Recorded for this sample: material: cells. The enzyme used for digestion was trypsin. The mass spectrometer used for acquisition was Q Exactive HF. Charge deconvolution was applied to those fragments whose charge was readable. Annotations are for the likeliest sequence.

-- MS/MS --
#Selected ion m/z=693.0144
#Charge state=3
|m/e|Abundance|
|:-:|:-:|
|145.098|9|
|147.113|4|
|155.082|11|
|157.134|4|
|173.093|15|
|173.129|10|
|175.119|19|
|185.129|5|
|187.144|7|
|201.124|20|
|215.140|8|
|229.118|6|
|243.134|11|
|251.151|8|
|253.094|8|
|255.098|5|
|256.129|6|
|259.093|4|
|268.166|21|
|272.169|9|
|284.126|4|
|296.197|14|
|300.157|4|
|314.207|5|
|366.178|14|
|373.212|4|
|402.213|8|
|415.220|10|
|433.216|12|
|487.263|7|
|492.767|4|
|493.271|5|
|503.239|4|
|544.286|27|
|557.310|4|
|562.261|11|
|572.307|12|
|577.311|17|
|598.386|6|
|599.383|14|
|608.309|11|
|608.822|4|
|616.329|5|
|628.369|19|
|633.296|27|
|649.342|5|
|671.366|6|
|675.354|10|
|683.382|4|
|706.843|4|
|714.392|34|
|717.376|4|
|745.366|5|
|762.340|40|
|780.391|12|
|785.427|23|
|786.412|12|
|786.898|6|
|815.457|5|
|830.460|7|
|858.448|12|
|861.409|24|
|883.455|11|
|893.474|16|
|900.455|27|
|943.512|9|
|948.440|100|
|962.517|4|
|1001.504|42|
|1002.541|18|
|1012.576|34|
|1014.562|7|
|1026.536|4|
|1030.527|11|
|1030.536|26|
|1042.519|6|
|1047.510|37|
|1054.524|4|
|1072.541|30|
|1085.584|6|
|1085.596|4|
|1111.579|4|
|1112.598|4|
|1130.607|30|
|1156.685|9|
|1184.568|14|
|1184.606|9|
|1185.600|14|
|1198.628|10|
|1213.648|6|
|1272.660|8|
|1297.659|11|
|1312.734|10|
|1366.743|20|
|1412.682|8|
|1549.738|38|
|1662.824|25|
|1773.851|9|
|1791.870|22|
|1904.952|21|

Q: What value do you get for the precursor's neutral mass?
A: 2076.021 Da, the result of (m/z minus 1.00728) times 3.

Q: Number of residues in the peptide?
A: Its length is 19 residues.

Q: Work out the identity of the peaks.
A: a2 = 145.098, b2-18 = 155.082, b2 = 173.093, y1 = 175.119, int(TL-28) = 187.144, int(DL-28) = 201.124, int(TL) = 215.140, int(DL) = 229.118, int(LE) = 243.134, int(IH) = 251.151, int(HD) = 253.094, b3-18 = 268.166, int(VEA) = 300.157, int(IHD) = 366.178, b4 = 415.220, y4 = 433.216, int(HDLH) = 503.239, y5 = 562.261, b11^2+ = 608.822, y6 = 633.296, y13^2+ = 706.843, y7 = 762.340, b7 = 780.391, y8 = 861.409, b8 = 893.474, y9 = 948.440, a9 = 1002.541, b9 = 1030.536, y10 = 1047.510, y11 = 1184.568, b11-18 = 1198.628, y12 = 1297.659, y13 = 1412.682, y14 = 1549.738, y15 = 1662.824, y16-18 = 1773.851, y16 = 1791.870, y17 = 1904.952

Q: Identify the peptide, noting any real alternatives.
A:
1. ATLEIHDLHVSVEAENGSR | 0.99

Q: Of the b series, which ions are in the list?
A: b2, b4, b7, b8, b9 and b11.